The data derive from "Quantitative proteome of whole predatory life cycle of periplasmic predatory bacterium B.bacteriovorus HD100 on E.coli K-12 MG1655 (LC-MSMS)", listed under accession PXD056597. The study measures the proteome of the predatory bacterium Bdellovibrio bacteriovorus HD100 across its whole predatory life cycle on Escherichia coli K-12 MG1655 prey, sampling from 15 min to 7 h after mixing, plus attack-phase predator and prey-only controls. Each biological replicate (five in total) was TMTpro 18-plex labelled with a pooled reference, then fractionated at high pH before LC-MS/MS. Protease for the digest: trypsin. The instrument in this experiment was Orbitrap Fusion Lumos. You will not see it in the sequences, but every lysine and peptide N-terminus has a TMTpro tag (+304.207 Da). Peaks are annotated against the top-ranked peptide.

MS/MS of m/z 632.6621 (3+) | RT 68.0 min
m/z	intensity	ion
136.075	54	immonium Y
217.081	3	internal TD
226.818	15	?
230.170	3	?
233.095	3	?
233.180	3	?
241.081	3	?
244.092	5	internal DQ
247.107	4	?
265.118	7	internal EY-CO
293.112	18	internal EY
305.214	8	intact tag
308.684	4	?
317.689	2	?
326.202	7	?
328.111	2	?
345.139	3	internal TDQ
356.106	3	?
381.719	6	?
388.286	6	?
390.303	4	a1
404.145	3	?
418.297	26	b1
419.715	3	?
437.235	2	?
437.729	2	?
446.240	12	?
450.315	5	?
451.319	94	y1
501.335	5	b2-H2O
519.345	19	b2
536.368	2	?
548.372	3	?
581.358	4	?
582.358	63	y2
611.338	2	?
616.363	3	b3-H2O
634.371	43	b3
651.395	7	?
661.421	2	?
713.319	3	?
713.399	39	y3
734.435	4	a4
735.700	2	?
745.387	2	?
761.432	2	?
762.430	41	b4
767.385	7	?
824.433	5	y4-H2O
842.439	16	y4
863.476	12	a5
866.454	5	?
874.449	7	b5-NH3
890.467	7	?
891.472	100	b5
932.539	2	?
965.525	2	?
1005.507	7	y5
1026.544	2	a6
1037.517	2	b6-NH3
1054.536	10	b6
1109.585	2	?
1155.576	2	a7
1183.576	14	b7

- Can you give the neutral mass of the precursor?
  Taking the proton mass 1.00728 off the m/z and then multiplying by 3 gives 1894.964 Da.

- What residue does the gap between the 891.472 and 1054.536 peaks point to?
  The residue matching the gap of 163.064 is tyrosine (Y), residue mass 163.063.

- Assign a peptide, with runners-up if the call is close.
    LTDQEYEMMK | high